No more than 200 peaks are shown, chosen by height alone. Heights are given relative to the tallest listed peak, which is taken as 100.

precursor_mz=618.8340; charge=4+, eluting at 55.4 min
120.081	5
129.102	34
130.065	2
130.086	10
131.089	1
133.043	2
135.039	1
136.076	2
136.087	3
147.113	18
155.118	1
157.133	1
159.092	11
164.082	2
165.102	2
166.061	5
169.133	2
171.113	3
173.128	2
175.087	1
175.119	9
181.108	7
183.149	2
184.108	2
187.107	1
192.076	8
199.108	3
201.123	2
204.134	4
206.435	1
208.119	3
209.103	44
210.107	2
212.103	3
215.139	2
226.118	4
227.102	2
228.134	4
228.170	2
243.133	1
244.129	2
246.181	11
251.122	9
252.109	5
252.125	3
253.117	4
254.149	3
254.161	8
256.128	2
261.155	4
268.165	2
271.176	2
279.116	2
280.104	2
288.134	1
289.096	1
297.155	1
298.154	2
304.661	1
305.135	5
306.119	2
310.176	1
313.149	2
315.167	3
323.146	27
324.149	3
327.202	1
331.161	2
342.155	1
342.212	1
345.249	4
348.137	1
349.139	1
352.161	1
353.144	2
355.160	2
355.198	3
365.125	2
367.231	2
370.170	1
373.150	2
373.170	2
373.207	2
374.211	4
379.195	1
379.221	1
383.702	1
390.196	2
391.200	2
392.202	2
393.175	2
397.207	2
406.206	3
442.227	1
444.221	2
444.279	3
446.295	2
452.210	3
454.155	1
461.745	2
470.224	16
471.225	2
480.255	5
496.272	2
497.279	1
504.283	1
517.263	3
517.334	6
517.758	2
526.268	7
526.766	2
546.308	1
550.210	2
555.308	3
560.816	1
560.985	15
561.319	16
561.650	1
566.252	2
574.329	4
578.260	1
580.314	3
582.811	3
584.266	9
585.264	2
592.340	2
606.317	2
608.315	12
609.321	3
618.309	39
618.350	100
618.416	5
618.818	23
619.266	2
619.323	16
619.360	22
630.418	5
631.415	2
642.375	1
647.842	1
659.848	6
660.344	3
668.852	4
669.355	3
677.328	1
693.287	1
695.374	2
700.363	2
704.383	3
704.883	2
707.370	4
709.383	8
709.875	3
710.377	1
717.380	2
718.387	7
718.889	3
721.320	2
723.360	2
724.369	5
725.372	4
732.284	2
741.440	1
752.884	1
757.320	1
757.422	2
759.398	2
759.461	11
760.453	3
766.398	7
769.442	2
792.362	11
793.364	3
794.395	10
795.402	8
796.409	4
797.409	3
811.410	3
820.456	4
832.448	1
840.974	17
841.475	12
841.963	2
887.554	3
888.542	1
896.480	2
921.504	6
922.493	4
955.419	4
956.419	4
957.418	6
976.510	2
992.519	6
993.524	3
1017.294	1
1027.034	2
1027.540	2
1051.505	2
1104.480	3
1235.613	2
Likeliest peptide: AHNPTGVDPRPEQWKEIATVVK, 90%
Mods: none
Chemical formula: C110H174N32O33
Calculated monoisotopic mass: 2471.2921 Da
Error: +6.0 ppm
Backbone bonds with an ion: 11 of 21
Protein: Aspartate aminotransferase, mitochondrial (GOT2, P00505)
Residues: 213-234
Protein's organism: Homo sapiens
Residues whose order the peaks leave open: A1-H2, P4-D8, P9-W14
What each peak is:
* 209.103 = b2
* 129.102 = y1-H2O
* 323.146 = b3
* 147.113 = y1
* 840.974 = y14^2+
* 470.224 = int(PTGVD)
* 561.319 = y14^3+ M+1
* 560.985 = y14^3+
* 841.475 = y14^2+ M+1
* 608.315 = int(PRPEQ)
* 159.092 = immonium W
* 246.181 = y2
* 759.461 = y7
* 792.362 = b8
* 130.086 = y1-NH3
* 794.395 = int(PRPEQW)
* 795.402 = int(PRPEQW) M+1
* 181.108 = a2
* 517.334 = y5
* 305.135 = b3-H2O
* 630.418 = y6
* 480.255 = int(PRPE)
* 345.249 = y3
* 796.409 = int(PRPEQW) M+2
* 609.321 = int(PRPEQ) M+1
* 355.198 = int(PTGV)
* 793.364 = b8 M+1
* 797.409 = int(PRPEQW) M+3
* 887.554 = y8
* 324.149 = b3 M+1
* 444.279 = y8^2+
* 210.107 = b2 M+1
* 471.225 = int(PTGVD) M+1
* 173.128 = y3^2+
* 215.139 = y4-NH3^2+
* 306.119 = b3-NH3
* 444.221 = int(WKE)
* 228.170 = y2-H2O
* 355.160 = int(PEQ)
* 373.170 = int(TGVD)
* 446.295 = y4
* 592.340 = y10-H2O^2+
* 313.149 = int(NPT)
* 256.128 = int(PTG)
* 631.415 = y6 M+1
* 370.170 = int(NPTG)
* 561.650 = y14^3+ M+2
* 131.089 = y1-NH3 M+1

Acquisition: This one is from Homo sapiens. Conditions of this sample: clinical group: histologically normal; time: fetal; material: liver; extract: basic reversed-phase peptide fractionation; method: basic reversed-phase fractionation, LTQ Orbitrap Elite; fraction: 35. Fragmentation by HCD.